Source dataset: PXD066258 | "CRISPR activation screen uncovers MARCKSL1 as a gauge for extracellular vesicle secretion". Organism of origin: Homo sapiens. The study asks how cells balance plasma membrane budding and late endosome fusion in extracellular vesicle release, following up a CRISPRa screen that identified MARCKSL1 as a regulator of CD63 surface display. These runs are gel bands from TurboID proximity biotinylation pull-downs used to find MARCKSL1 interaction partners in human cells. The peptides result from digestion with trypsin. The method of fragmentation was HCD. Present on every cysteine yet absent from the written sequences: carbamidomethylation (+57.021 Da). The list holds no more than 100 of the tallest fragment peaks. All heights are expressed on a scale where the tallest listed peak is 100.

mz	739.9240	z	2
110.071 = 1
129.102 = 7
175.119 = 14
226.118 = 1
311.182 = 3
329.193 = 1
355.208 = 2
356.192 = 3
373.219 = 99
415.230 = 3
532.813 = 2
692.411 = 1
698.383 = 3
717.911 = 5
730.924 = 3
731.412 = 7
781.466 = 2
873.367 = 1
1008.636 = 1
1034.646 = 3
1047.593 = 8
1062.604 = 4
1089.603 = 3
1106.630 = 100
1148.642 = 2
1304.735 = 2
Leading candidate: ANKTPLRPLDPTR [high, 90%]
Molecular formula: C64H111N21O19 | Theoretical neutral mass: 1477.8365 Da | Error: -2.1 ppm | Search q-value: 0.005 | Species: Homo sapiens | Observed mass: 1477.833 Da | Order taken from the database: A1-T4, P5-R7, P8-D10, P11-T12
Marked peaks:
mz,ion
175.12,y1
355.21,y3-H2O
356.19,y3-NH3
373.22,y3
415.23,b4
532.81,y9++
692.41,PLRPLD internal
698.38,y6
730.92,prec-H2O++
731.41,prec-NH3++
781.47,b7
1047.59,y9-NH3
1089.60,b10-NH3
1106.63,b10
1148.64,y10-NH3
1304.74,b12